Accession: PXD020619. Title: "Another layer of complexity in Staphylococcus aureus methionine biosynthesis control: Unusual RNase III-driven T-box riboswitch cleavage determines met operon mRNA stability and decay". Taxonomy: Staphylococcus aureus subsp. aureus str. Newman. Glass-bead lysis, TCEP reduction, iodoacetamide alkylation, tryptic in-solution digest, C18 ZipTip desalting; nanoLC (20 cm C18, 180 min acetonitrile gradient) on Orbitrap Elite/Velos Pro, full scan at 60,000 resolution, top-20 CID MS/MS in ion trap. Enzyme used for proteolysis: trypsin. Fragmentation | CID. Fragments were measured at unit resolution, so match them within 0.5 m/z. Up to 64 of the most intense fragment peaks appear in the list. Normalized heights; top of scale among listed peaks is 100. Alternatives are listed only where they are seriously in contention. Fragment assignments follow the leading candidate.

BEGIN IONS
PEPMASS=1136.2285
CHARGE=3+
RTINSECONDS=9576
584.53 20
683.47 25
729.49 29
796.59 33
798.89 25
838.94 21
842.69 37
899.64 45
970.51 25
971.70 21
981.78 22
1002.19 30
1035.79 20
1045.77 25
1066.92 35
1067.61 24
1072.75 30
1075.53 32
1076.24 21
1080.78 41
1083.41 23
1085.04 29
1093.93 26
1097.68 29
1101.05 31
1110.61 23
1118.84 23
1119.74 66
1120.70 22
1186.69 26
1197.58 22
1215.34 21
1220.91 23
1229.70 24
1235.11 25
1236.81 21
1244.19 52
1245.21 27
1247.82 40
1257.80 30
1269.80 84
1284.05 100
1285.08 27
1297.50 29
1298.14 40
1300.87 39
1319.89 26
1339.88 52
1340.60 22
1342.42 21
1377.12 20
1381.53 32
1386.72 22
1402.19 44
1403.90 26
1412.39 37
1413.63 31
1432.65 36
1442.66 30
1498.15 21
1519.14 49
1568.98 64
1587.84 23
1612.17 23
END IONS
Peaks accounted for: 729.49 = y6, 842.69 = y7, 899.64 = y8, 970.51 = y9, 1067.61 = y10-NH3, 1097.68 = b20++, 1339.88 = b25++, 1442.66 = y13, 1498.15 = b28++, 1587.84 = b15 or y14-H2O, 1612.17 = b30++
Ranking:
1) FHTDVMGDVTTNIGVITYDNENAGLFGINLR[Label:13C(6)15N(4)] [fairly confident]
Explained intensity: 17%
Backbone bonds with an ion: 8 of 30
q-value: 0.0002
Protein match: Putative dipeptidase SAV1751 (SAV1751, Q7A2R1)
Residues: 320-350
Protein's organism: Staphylococcus aureus
Order not shown by the fragments: F1-Y18, D19-N20, E21-N22, F26-I28, N29-L30